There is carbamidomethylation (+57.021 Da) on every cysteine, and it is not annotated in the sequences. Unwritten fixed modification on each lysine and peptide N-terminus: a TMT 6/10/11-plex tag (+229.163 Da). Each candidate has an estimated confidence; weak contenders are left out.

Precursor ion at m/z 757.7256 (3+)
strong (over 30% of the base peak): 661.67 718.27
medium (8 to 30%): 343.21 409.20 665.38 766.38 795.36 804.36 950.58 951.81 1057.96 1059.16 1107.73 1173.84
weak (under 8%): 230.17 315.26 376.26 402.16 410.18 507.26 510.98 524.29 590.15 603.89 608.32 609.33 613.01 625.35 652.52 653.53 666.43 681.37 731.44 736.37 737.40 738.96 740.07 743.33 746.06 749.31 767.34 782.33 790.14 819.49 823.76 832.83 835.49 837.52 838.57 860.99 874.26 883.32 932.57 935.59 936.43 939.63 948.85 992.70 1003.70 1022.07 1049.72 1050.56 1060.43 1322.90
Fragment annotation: y1 +K = 376.26 | y2 +M = 507.26 | y3 +T = 608.32 | y4 +G = 665.38 | y5 +T = 766.38 | y6 +A = 837.52 | y7 +L = 950.58 | y13^2+ = 935.59 | b2 +GD = 402.16 | b7^2+ = 603.89 | b8^2+ +D = 661.67 | b9^2+ +L = 718.27 | b11^2+ +AT = 804.36 | y6-18 = 819.49 | y7-18 = 932.57 | b11-17^2+ or b11-18^2+ = 795.36 | y3 isotope = 609.33 | y4 isotope = 666.43 | y5 isotope = 767.34
Plausible peptides: {"GDREWFWDLATGTMK": "confident"}
Mods: only the fixed ones | Chemical formula: C98[13C]8H157N23[15N]2O28S | Monoisotopic mass: 2270.1560 Da | Error: -0.4 ppm | Cleavages seen: 9 of 14 | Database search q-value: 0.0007 | Taxon: Homo sapiens | Precursor neutral mass: 2270.155 Da

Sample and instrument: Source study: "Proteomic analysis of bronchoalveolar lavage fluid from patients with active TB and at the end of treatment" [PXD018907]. The material is from Homo sapiens. Recorded for this sample: material: bronchoalveolar lavage fluid supernatant; mixed groups: active TB pretreatment and end of treatment in one TMT set; extract: albumin and IgG depleted, C18 StageTip fractionated peptides; fraction: fraction 7. Cleaved with trypsin. Instrument: Orbitrap Fusion Lumos (fragmentation by CID). MS2 resolution: low (0.5 m/z tolerance).